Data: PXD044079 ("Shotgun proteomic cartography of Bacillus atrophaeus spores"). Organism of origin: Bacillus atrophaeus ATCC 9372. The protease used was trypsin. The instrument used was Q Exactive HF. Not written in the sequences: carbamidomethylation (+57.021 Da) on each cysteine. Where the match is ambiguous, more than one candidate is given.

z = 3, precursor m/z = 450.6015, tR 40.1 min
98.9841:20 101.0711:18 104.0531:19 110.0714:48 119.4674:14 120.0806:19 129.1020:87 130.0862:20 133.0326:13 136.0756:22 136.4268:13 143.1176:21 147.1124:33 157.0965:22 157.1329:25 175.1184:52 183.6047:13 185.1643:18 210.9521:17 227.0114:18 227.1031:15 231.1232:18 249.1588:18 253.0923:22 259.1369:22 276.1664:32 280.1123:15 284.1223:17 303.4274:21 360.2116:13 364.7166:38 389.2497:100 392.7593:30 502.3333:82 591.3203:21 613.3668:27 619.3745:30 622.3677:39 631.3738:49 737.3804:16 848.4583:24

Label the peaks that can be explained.
ion	m/z
y1 +R	175.1184
y2 +T	276.1664
y3 +I	389.2497
y4 +I	502.3333
y5 +E	631.3738
y6++ +P	364.7166
b6	622.3677
b7++ +P	360.2116
b8 +E	848.4583
y2-NH3	259.1369
y5-H2O	613.3668
internal PE	227.1031
internal GPE	284.1223
immonium H	110.0714

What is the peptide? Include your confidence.
KHLVSGPEIITR - very strong